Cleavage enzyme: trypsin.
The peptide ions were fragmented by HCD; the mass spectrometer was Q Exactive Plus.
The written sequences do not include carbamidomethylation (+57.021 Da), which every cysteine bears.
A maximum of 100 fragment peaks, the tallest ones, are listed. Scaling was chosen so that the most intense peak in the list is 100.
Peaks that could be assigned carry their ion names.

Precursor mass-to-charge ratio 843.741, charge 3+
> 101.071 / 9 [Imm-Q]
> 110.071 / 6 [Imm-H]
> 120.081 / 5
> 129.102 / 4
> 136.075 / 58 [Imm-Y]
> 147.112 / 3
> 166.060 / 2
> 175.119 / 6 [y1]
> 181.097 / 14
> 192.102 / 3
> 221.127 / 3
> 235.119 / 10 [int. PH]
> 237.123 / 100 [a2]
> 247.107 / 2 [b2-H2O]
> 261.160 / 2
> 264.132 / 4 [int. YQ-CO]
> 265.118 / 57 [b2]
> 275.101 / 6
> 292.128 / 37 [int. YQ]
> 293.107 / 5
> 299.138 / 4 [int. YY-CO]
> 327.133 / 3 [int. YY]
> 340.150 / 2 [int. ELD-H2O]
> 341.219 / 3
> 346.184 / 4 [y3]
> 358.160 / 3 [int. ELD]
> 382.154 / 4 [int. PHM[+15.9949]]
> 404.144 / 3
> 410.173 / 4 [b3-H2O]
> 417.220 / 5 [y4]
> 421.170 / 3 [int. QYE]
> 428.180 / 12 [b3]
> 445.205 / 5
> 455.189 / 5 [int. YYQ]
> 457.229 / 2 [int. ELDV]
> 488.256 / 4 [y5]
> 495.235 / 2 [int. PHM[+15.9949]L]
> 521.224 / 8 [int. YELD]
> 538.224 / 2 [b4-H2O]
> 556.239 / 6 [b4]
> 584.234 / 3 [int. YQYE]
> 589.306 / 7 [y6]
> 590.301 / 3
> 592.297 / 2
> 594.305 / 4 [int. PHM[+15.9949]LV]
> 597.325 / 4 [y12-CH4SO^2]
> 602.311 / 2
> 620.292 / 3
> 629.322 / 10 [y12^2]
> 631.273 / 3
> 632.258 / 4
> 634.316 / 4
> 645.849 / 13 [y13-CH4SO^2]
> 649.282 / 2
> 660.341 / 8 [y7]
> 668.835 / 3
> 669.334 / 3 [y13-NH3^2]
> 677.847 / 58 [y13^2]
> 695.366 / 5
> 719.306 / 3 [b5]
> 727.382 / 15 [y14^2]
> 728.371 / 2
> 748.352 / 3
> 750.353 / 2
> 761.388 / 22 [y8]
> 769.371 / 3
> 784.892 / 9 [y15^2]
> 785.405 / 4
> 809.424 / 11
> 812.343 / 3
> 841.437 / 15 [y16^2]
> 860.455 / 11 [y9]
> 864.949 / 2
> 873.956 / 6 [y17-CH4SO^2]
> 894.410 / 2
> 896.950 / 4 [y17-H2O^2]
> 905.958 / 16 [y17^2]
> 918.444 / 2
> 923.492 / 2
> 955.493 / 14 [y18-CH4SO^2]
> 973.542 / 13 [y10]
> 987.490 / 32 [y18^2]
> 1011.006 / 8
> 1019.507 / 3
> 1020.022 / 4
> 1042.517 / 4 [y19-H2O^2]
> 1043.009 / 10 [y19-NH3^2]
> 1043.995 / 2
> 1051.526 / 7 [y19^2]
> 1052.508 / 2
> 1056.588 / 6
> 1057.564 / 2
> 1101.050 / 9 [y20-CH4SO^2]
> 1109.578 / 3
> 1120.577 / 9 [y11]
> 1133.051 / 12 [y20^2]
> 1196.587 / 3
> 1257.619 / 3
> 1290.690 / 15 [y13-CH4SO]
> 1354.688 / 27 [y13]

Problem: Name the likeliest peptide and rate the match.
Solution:
#1 TYYQYELDVPHM[+15.9949]LVTATAAGNR [near certain]

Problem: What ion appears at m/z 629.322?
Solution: m/z 629.322, ion y12^2, the last 12 residues (HMLVTATAAGNR), charge 2+.

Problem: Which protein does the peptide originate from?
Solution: PsbP C-terminal domain-containing protein (AXG93_4689s1060, A0A176WLW7), residues 223 to 244.

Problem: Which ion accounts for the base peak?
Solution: Assignment for m/z 237.123: a2, i.e. the first 2 residues (TY), charge 1+, minus CO.

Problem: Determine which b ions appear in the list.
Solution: b2, b3, b4 and b5.